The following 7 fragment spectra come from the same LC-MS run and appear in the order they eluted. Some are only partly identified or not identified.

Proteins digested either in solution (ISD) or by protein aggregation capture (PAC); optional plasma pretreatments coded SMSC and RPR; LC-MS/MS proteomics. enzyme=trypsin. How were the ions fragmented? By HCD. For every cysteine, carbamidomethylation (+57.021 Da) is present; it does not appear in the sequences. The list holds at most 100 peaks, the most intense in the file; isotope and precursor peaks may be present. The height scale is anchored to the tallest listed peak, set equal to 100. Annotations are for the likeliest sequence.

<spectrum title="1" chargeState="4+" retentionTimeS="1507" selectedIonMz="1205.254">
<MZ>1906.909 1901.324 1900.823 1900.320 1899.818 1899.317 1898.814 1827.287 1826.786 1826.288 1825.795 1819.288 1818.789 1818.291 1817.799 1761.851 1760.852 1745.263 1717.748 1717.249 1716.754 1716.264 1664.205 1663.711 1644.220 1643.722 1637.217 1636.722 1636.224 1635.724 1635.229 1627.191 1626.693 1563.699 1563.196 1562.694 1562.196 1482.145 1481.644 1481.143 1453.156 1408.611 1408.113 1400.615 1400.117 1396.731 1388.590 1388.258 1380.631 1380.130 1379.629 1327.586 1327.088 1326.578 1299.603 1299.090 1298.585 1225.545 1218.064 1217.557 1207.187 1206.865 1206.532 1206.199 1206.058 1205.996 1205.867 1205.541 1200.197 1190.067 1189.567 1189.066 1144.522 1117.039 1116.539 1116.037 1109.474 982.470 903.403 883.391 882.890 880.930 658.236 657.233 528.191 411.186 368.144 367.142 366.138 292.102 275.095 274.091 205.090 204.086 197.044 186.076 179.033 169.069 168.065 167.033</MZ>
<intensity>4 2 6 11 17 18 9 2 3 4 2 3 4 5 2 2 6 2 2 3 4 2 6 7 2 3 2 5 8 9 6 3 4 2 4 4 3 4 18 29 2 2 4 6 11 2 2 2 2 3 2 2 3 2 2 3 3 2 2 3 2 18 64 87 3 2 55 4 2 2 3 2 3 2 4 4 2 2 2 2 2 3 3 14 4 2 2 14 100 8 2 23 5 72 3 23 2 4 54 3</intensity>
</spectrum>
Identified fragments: none made
Plausible peptides: unknown

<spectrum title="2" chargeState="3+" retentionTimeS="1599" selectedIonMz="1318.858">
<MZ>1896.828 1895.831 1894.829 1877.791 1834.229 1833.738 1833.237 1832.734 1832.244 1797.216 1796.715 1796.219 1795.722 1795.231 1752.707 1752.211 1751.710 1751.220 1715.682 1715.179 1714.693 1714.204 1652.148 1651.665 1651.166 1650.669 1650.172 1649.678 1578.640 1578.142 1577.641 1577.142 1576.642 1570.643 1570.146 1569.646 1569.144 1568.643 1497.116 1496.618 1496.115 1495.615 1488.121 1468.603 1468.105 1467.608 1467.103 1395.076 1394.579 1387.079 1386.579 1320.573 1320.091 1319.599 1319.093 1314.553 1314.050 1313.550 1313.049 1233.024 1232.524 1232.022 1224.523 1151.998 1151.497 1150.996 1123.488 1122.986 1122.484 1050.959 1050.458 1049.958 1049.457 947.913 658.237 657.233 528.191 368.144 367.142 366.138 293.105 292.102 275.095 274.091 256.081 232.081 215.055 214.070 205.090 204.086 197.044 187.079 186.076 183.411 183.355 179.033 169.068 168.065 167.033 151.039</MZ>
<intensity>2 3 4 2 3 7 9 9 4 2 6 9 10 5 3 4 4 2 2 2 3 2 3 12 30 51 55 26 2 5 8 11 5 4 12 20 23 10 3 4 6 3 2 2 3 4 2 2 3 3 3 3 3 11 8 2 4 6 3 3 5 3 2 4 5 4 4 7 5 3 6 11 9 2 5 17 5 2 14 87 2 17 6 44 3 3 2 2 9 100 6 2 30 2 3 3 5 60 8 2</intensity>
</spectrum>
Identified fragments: HexNAc-2H2O (168.065), HexNAc-2H2O 13C (169.068), HexNAc-H2O (186.076), HexNAc-H2O 13C (187.079), HexNAc (204.086), HexNAc 13C (205.090), NeuAc-H2O (274.091), NeuAc-H2O 13C (275.095), NeuAc (292.102), NeuAc 13C (293.105), HexHexNAc (366.138), HexHexNAc 13C (367.142), HexHexNAc 13C2 (368.144), Hex2HexNAc (528.191), HexHexNAcNeuAc (657.233), HexHexNAcNeuAc 13C (658.237), Y0 2+ (947.913), Y1 2+ (1049.457), Y1 2+ 13C (1049.958), Y1 2+ 13C2 (1050.458), Y1 2+ 13C3 (1050.959), Y1+Fuc 2+ (1122.484), Y1+Fuc 2+ 13C (1122.986), Y1+Fuc 2+ 13C2 (1123.488), Y2 2+ (1150.996), Y2 2+ 13C (1151.497), Y2 2+ 13C2 (1151.998), Y3 2+ (1232.022), Y3 2+ 13C (1232.524), Y3 2+ 13C2 (1233.024), Y4 2+ (1313.049), Y4 2+ 13C (1313.550), Y4 2+ 13C2 (1314.050), Y4 2+ 13C3 (1314.553), Y0 (1894.829), Y0 13C (1895.831), Y0 13C2 (1896.828)
Plausible peptides: {"KDTCTQECSYFN[Glycan:HexNAc4Hex5Fuc1NeuAc1]ITK": 0.90}
Modified residues: an N-glycan of composition HexNAc4Hex5Fuc1NeuAc1 on N12
Residues the ladder does not order: K1-K15

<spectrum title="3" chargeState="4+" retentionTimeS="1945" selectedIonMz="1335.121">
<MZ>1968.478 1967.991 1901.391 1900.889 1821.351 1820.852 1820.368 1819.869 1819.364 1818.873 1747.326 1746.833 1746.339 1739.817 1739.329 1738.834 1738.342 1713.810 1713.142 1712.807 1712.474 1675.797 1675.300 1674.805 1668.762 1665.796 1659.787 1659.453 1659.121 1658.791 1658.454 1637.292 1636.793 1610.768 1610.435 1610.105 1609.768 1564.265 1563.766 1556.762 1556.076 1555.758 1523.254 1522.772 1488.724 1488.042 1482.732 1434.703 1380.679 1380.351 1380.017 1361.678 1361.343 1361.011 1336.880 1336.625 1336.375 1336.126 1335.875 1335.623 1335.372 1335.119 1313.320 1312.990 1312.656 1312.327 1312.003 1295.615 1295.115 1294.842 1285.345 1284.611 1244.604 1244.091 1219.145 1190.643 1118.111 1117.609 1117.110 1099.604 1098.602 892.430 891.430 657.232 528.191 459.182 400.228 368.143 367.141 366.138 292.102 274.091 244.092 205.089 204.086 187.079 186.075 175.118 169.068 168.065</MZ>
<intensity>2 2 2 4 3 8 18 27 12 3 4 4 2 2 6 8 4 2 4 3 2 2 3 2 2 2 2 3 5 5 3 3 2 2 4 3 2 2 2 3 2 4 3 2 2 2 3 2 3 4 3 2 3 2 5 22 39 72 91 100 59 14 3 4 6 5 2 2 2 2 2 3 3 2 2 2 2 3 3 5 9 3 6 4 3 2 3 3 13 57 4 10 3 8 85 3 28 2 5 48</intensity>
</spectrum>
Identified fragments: HexNAc-2H2O (168.065), HexNAc-2H2O 13C (169.068), y1 (175.118), HexNAc-H2O (186.075), HexNAc-H2O 13C (187.079), HexNAc (204.086), HexNAc 13C (205.089), b2 (244.092), HexHexNAc (366.138), HexHexNAc 13C (367.141), HexHexNAc 13C2 (368.143), b4 (459.182), Hex2HexNAc (528.191), b8 (891.430), b8 13C (892.430), y9 (1098.602), y9 13C (1099.604), b25-H2O 2+ (1244.091), b25-H2O 2+ 13C (1244.604), p 4+ (1335.119), p 4+ 13C (1335.372), p 4+ 13C2 (1335.623), p 4+ 13C3 (1335.875), b31-NH3 2+ (1563.766), b31-NH3 2+ 13C (1564.265)
Plausible peptides: {"DQNTPVVHPPPTPGSCGHGGVVNISKPSVVQLNWR with an N-glycan of about 1607 Da, composition not settled": 0.90}

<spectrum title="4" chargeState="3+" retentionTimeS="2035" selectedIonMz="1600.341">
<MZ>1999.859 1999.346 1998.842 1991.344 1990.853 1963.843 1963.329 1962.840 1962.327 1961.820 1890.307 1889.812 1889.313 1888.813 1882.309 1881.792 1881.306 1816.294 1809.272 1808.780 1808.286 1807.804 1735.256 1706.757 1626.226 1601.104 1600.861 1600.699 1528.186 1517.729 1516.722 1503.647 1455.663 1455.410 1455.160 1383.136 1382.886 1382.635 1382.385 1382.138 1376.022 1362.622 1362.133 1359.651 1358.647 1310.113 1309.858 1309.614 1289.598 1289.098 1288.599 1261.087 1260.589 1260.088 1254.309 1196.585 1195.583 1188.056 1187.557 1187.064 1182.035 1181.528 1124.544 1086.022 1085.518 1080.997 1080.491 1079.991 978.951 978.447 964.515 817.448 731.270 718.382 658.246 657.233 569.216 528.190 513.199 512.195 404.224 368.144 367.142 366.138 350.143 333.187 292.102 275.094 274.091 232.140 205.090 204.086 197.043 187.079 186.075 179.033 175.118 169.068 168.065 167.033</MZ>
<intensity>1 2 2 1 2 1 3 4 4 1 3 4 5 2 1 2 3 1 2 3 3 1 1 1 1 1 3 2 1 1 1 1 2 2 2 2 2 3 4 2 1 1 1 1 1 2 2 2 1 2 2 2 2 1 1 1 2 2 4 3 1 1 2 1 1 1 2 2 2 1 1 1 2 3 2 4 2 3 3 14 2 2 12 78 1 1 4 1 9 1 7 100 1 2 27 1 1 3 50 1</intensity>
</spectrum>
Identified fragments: HexNAc-2H2O (168.065), HexNAc-2H2O 13C (169.068), y1 (175.118), HexNAc-H2O (186.075), HexNAc-H2O 13C (187.079), HexNAc (204.086), HexNAc 13C (205.090), NeuAc-H2O (274.091), NeuAc-H2O 13C (275.094), NeuAc (292.102), y3 (333.187), HexHexNAc (366.138), HexHexNAc 13C (367.142), HexHexNAc 13C2 (368.144), y4 (404.224), HexHexNAcFuc (512.195), HexHexNAcFuc 13C (513.199), Hex2HexNAc (528.190), HexHexNAcNeuAc (657.233), y7 (718.382), y8 (817.448), y18 2+ (978.447), y18 2+ 13C (978.951), Y0 2+ (1085.518), Y0 2+ 13C (1086.022), y10 (1124.544), Y1 2+ (1187.064), Y1 2+ 13C (1187.557), Y1 2+ 13C2 (1188.056), y11 (1195.583), y11 13C (1196.585), Y1+Fuc 2+ (1260.088), Y1+Fuc 2+ 13C (1260.589), Y1+Fuc 2+ 13C2 (1261.087), Y2 2+ (1288.599), Y2 2+ 13C (1289.098), Y2 2+ 13C2 (1289.598), y12 (1358.647), y12 13C (1359.651), y14 (1516.722), y14 13C (1517.729)
Plausible peptides: {"ITPNNN[Glycan:HexNAc6Hex6Fuc1NeuAc1]GTYACFVSNLATGR as its M+1 isotope": 0.90}
Modified residues: an N-glycan of composition HexNAc6Hex6Fuc1NeuAc1 on N6
Residues the ladder does not order: I1-T2, P3-N6, G7-T8, C11-F12, S14-L16, T18-G19

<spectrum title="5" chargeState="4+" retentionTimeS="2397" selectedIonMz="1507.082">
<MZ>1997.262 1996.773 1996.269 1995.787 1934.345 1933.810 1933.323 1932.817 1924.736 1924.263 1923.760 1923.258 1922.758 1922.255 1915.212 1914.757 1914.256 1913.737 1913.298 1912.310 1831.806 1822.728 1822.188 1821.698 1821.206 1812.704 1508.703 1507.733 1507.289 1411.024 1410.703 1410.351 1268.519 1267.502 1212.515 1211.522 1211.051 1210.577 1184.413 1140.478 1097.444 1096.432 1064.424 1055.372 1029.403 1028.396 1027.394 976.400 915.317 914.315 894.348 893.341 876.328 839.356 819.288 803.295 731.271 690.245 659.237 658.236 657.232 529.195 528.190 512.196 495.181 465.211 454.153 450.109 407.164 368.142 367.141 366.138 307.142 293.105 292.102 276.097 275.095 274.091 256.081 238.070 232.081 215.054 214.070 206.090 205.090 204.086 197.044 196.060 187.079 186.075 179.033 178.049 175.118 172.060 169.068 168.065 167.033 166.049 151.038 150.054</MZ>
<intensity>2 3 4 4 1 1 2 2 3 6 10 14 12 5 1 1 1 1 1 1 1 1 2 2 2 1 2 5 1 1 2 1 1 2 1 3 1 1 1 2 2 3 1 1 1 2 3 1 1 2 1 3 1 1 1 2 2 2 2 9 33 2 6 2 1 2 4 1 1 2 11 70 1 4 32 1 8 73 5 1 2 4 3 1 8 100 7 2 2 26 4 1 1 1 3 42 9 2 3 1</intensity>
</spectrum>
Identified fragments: none made
Plausible peptides: unidentified

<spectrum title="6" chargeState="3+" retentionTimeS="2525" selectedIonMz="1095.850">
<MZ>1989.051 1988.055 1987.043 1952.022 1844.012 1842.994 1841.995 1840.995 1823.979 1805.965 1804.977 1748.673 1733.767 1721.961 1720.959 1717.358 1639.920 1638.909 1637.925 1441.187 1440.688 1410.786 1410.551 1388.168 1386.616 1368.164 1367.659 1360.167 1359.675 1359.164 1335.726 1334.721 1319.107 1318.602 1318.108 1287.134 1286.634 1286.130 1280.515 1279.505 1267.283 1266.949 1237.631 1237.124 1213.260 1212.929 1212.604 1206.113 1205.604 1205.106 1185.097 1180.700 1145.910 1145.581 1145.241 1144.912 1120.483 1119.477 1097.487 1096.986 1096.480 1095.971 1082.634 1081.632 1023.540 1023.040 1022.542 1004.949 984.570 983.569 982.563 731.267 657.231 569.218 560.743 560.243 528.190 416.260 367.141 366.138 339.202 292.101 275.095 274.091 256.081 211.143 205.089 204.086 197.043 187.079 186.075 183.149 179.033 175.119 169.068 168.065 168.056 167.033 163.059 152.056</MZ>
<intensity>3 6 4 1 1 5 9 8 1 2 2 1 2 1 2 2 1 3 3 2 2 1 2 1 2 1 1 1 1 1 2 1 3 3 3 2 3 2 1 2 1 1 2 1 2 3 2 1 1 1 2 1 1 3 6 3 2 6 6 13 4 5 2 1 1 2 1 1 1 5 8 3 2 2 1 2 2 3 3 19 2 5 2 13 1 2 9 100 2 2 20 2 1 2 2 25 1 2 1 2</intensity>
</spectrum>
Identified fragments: HexNAc-2H2O (168.065), HexNAc-2H2O 13C (169.068), y1 (175.119), HexNAc-H2O (186.075), HexNAc-H2O 13C (187.079), HexNAc (204.086), HexNAc 13C (205.089), internal PQL (339.202), HexHexNAc (366.138), HexHexNAc 13C (367.141), y3 (416.260), Hex2HexNAc (528.190), y8 (982.563), y8 13C (983.569), y8 13C2 (984.570), Y2 2+ (1022.542), Y2 2+ 13C (1023.040), Y2 2+ 13C2 (1023.540), y9 (1081.632), y9 13C (1082.634), y10 (1180.700), y12 (1410.786), Y0 (1637.925), Y1 (1840.995), Y1 13C (1841.995), Y1 13C2 (1842.994), Y1 13C3 (1844.012), Y1+Fuc (1987.043), Y1+Fuc 13C (1988.055), Y1+Fuc 13C2 (1989.051)
Plausible peptides: {"NLTEVVPQLLDQLR plus an N-glycan near 1648 Da; its composition is open": 0.90}

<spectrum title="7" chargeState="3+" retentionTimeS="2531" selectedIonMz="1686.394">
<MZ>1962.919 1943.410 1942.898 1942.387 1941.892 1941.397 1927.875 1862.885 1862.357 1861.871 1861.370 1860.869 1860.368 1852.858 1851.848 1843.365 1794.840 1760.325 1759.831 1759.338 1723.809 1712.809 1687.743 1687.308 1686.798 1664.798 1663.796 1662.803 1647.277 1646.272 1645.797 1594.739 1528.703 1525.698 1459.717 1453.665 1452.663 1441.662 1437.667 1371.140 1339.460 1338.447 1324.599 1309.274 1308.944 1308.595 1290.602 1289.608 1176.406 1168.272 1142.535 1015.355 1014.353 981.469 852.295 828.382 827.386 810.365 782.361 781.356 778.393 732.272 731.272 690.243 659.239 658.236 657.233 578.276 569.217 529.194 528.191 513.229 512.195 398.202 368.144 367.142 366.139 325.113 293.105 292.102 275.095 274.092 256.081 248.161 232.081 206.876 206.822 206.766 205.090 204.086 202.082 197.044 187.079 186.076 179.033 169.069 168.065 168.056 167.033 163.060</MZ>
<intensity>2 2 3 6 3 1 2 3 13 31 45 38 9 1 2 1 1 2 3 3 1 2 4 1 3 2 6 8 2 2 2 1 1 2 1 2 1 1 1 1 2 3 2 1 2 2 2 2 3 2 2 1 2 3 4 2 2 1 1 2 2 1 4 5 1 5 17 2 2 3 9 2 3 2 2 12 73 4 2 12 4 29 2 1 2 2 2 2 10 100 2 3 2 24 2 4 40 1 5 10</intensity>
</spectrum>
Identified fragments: HexNAc-2H2O (168.065), HexNAc-2H2O 13C (169.069), HexNAc-H2O (186.076), HexNAc-H2O 13C (187.079), b2 (202.082), HexNAc (204.086), HexNAc 13C (205.090), y2 (248.161), HexHexNAc (366.139), HexHexNAc 13C (367.142), HexHexNAc 13C2 (368.144), internal PSNV (398.202), internal PSNVD (513.229), Hex2HexNAc (528.191), Hex2HexNAc 13C (529.194), y5 (578.276), y7 (778.393), b8-NH3 (810.365), b8 (827.386), b8 13C (828.382), b11 (1142.535), b12 (1289.608), b12 13C (1290.602), y12 (1324.599), y13 (1437.667), b13 (1452.663), b13 13C (1453.665), b15 (1594.739), y16 (1723.809), y17 (1794.840), Y1 2+ (1860.368)
Plausible peptides: {"SNLDPSNVDSLFYAAQASQALSGCEISISNETK plus an N-glycan near 1541 Da; its composition is open": 0.90}